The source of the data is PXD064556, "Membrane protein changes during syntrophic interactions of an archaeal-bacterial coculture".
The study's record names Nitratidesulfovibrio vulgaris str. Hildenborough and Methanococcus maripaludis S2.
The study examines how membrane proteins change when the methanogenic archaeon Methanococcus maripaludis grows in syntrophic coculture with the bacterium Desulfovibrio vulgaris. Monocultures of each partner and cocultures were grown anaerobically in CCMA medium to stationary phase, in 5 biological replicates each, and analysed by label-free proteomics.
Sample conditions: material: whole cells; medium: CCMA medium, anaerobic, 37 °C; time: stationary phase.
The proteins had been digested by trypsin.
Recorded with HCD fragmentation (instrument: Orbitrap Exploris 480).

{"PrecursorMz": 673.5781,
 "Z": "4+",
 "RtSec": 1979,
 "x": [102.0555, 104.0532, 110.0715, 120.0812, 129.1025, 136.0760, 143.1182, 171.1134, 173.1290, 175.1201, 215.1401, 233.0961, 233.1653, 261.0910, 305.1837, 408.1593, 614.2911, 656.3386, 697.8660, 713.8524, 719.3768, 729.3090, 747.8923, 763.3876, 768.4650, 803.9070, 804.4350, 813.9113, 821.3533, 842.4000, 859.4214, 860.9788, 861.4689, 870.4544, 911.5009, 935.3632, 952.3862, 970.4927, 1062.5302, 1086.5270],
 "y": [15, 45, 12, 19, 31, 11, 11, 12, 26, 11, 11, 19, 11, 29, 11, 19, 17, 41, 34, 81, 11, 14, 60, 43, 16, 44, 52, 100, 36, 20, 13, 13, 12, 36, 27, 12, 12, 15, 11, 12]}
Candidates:
- MEFLGNEMITVDGGNLKIDGHDASK, almost certain, 99%
Formula: C114H183N31O40S2
Error: +5.7 ppm
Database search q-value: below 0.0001
Protein match: Diaminopimelate decarboxylase (lysA, Q6LXZ3)
Residues: 1-25
Precursor neutral mass: 2690.283 Da
Order not shown by the fragments: M1-E2, L4-E7, G13-L16, I18-D19, G20-D22, A23-K25
Fragment matches: 102.0555 is imm. E, 104.0532 is imm. M, 110.0715 is imm. H, 120.0812 is imm. F, 129.1025 is y1-H2O, 143.1182 is internal LG-CO, 171.1134 is internal LG, 215.1401 is internal IT, 233.0961 is a2, 261.0910 is b2, 305.1837 is y3, 408.1593 is b3, 614.2911 is y6, 656.3386 is y13++, 713.8524 is y14++, 763.3876 is y15++, 813.9113 is y16++, 821.3533 is b7, 842.4000 is y8, 870.4544 is y17++, 935.3632 is b8-NH3, 952.3862 is b8, 970.4927 is y9